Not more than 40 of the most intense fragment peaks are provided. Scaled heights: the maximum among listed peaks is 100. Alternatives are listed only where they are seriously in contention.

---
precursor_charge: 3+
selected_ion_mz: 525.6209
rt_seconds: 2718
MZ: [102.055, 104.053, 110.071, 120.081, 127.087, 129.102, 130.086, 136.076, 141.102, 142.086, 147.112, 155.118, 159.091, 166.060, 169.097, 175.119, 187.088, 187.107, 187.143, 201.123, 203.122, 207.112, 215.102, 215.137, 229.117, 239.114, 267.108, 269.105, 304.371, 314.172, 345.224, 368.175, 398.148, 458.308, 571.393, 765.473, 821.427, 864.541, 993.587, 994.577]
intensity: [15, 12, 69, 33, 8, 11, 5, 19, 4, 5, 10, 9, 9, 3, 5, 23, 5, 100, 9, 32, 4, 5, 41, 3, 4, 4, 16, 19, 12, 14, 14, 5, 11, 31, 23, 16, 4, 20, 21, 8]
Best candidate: DVVMHEVGHILGLR
Confidence: 0.99
Modified residues: none; Intensity explained: 74%; Cleavages seen: 9 of 13; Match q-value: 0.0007; Source protein: EcxA zinc-binding domain-containing protein (PCOR1329_LOCUS41561, A0ABN9TRC3); Order taken from the database: D1-V2, M4-H5, G8-H9, G12-L13
Peak labels: 102.06 = Imm-E, 104.05 = Imm-M, 110.07 = Imm-H, 175.12 = y1, 187.11 = a2, 201.12 = int(EV-CO), 215.10 = b2, 229.12 = int(EV), 239.11 = int(HE-CO), 267.11 = int(HE), 269.11 = int(MH), 314.17 = b3, 345.22 = y3, 368.18 = int(VMH), 398.15 = int(MHE), 458.31 = y4, 571.39 = y5, 765.47 = y7, 864.54 = y8, 993.59 = y9

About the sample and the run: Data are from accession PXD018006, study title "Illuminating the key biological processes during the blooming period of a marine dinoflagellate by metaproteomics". Sampled organism(s): Prorocentrum donghaiense. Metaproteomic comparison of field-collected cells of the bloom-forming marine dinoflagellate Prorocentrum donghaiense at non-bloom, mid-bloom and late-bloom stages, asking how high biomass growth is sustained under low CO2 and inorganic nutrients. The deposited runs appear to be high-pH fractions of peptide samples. Sample conditions: material: cells (field phytoplankton); setting: coastal sea, dinoflagellate bloom area; extract: tryptic peptides, high-pH reversed-phase fraction. Digestion of the proteins employed trypsin. Setup: Q Exactive HF, HCD.